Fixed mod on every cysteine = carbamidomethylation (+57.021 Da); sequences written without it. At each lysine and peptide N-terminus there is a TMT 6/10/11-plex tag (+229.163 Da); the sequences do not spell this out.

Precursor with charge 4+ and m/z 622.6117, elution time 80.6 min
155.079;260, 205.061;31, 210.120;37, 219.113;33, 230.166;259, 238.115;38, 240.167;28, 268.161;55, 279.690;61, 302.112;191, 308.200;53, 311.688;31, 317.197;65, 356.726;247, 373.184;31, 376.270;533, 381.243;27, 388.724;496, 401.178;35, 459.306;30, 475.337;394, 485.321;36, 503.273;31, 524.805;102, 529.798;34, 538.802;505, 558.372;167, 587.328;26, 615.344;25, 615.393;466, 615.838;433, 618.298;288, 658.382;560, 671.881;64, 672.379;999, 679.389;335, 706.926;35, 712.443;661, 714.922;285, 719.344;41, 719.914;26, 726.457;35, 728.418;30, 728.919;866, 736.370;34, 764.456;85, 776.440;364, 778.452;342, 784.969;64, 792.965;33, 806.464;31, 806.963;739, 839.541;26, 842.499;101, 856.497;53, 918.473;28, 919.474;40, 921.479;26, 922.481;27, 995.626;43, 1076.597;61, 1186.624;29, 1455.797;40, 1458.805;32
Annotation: 376.27 (y1 +K); 475.34 (y2 +V); 311.69 (y3(2+) +M(ox)); 679.39 (y4 +G); 776.44 (y5 +P); 388.72 (y5(2+)); 317.20 (b1 +S); 503.27 (b2 +W); 618.30 (b3 +D); 719.34 (b4 +T); 1076.60 (b5 +K); 538.80 (b5(2+)); 587.33 (b6(2+) +P); 615.84 (b7(2+) +G); 672.38 (b8(2+) +L); 728.92 (b9(2+) +L); 778.45 (b10(2+) +V); 806.96 (b11(2+) +G); 856.50 (b12(2+) +V); 558.37 (y3-64); 279.69 (y3-64(2+)); 615.39 (y4-64); 712.44 (y5-64); 356.73 (y5-64(2+)); 529.80 (b5-18(2+)); 719.91 (b9-18(2+)); 155.08 (PG internal); 205.06 (GM(ox) internal); 268.16 (PGL internal); 302.11 (PGM(ox) internal); 381.24 (PGLL internal); 401.18 (VPGM(ox) internal); 459.31 (TK internal); 230.17 (cleaved tag)
Ranking:
1. SWDTKPGLLVGVPGM(ox)VK	99%
Elemental formula: C106[13C]12H194N23[15N]3O29S
Monoisotopic mass: 2486.4539 Da
Explained intensity: 82%
Bond coverage: 16 of 16
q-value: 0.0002
Protein match: Glutathione hydrolase 7 (Ggt7, Q99JP7)
Location: 221-237
Taxon: Mus musculus
Precursor neutral mass: 2486.418 Da
Order taken from the database: none

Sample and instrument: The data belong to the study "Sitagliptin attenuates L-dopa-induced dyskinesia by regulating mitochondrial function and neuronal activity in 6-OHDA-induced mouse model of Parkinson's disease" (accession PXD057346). The sample analysed here came from Mus musculus. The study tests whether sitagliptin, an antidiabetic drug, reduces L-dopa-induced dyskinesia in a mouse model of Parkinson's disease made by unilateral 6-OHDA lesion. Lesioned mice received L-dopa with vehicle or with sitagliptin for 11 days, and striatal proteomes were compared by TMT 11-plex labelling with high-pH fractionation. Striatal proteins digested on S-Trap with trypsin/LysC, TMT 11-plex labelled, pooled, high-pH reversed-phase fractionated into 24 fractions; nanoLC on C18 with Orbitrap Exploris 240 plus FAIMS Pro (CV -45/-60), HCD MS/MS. Experimental condition: run type: fraction series; material: striatum; mixed conditions: vehicle + L-dopa and sitagliptin + L-dopa; fraction: fraction 03. Proteins were digested with trypsin. Instrument: Orbitrap Exploris 240; fragmentation: HCD.